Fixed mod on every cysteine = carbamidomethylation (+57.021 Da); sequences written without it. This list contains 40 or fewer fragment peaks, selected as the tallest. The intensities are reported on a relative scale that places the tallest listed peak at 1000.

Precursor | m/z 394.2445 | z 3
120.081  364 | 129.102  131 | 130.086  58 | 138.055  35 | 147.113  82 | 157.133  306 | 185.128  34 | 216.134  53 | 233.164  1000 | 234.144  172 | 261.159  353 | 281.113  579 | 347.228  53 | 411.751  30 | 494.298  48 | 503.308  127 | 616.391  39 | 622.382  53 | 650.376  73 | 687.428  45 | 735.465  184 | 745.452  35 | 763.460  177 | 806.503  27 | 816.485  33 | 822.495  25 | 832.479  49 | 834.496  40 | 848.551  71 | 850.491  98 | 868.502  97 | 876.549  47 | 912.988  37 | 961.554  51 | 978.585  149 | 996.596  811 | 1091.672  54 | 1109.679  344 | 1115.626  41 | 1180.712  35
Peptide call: AIARFKFLSK, probability 0.99
Modified residues: none
Formula: C57H93N15O12
Precursor mass error: -1.0 ppm
Bonds covered: 6 of 9
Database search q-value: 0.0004
From protein: Phospholipid-transporting ATPase IF (ATP11B, Q9Y2G3)
Protein positions: 853-862
Peak labels: {"y1": 147.11, "y2": 234.14, "y3": 347.23, "y4": 494.30, "y8": 996.60, "y9": 1109.68, "b2": 185.13, "b6": 687.43, "b7": 834.50, "y1-18": 129.10, "y1-17": 130.09, "y2-18": 216.13, "y8-18": 978.59, "y9-18": 1091.67, "b7-18": 816.49, "a2": 157.13, "a7": 806.50, "precursor": 1180.71, "internal FL-28": 233.16, "internal FL": 261.16, "internal ARFK": 503.31, "F immonium": 120.08}

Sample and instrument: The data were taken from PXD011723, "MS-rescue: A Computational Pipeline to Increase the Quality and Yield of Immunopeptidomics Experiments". Source organism: Homo sapiens. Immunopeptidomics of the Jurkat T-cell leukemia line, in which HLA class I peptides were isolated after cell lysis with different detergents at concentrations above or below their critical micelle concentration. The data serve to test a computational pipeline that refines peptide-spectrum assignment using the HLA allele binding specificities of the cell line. Digestion protocol: none (no protease). Instrument: Orbitrap Fusion Lumos.